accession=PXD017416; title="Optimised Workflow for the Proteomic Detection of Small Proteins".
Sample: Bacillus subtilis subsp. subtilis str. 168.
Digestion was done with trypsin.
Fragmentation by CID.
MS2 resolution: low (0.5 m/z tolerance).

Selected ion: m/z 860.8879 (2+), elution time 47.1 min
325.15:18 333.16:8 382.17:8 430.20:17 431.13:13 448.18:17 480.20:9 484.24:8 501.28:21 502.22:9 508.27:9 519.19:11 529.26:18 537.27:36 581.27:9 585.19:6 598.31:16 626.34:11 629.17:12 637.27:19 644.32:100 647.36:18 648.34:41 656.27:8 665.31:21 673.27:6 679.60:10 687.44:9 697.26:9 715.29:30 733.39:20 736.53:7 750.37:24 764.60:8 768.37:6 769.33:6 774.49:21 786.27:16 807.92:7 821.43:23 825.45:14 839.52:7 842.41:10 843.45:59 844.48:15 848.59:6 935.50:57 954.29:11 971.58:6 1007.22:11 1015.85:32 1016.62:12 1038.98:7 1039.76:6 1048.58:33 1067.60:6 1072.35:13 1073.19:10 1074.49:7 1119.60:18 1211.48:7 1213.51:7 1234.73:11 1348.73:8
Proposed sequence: GADENDALNALEETMK
Chance of being right: 0.99
Chemical formula: C69H113N19O30S
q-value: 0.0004
Protein match: Phosphocarrier protein HPr (ptsH, P08877)
Observed mass: 1719.761 Da
Order taken from the database: G1-E4, E13-K16
What each peak is: 508.27 = y_4 | 585.19 = b_6-NH3 | 637.27 = y_5 | 656.27 = b_7-NH3 | 673.27 = b_7 | 733.39 = y_6-NH3 | 750.37 = y_6 | 768.37 = b_8-H2O | 769.33 = b_8-NH3 | 786.27 = b_8 | 821.43 = y_7 | 935.50 = y_8 | 971.58 = b_10 | 1048.58 = y_9 | 1067.60 = b_11-NH3 | 1119.60 = y_10 | 1213.51 = b_12 | 1234.73 = y_11 | 1348.73 = y_12